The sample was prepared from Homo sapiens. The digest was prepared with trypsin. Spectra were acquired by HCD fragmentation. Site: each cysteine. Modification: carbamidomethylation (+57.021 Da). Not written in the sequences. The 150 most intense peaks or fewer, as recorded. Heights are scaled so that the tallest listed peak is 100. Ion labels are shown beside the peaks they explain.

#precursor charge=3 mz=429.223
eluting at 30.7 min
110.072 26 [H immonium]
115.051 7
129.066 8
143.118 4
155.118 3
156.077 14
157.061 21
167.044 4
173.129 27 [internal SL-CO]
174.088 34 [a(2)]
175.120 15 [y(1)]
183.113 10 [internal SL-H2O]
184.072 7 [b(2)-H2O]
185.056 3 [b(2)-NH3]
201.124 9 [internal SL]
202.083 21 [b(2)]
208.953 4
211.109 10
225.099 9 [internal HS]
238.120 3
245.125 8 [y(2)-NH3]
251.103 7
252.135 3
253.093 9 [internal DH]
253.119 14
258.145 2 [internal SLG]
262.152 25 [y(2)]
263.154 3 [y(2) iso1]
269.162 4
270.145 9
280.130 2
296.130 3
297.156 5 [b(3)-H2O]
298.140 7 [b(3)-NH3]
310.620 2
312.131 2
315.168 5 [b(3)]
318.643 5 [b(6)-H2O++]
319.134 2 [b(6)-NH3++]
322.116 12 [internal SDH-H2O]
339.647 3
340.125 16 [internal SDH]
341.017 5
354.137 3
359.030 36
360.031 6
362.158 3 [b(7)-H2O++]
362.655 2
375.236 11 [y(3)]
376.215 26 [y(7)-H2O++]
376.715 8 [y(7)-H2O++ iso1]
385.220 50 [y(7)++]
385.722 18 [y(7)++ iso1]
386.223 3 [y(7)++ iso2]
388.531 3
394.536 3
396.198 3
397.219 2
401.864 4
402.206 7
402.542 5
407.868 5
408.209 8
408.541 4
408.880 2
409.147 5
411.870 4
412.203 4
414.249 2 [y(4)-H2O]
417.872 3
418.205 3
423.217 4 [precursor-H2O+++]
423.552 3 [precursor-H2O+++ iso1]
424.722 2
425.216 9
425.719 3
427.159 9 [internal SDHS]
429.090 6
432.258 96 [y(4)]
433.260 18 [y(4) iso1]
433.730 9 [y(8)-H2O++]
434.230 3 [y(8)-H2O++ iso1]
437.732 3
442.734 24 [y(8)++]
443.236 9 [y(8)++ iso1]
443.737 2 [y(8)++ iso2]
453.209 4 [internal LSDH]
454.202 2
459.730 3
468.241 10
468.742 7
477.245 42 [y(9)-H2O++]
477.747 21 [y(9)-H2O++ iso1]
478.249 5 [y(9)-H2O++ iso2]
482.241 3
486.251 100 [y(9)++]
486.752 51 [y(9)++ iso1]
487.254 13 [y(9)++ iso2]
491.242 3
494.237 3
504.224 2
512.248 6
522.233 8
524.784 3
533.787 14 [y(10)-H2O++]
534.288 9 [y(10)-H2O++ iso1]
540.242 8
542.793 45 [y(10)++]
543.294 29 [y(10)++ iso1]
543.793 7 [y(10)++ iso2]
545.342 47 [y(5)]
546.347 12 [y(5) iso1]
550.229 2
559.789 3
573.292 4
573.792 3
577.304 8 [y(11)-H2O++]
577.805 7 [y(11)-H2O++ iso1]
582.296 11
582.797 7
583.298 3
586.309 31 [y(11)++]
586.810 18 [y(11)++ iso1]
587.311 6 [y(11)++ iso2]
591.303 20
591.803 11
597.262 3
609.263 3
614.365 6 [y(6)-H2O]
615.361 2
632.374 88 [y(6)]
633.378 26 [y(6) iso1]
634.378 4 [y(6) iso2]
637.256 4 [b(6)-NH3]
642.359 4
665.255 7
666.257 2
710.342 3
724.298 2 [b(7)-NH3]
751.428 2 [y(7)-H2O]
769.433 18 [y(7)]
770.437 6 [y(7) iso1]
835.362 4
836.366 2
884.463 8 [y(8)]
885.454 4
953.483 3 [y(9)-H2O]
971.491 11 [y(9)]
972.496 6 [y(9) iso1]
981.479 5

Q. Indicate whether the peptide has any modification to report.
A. No, none to report.

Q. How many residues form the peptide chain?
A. Its length is 12 residues.

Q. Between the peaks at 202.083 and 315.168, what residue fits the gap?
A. Peak-to-peak difference 113.085; matches leucine or isoleucine (L/I), residue mass 113.084.

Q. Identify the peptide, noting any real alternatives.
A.
1. NSLSDHSLGISR (confidence 0.99)

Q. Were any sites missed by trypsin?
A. None.

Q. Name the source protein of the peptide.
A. DNA-binding protein inhibitor ID-2 (ID2, Q02363), residues 13 to 24.

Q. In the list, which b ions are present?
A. b2 and b3.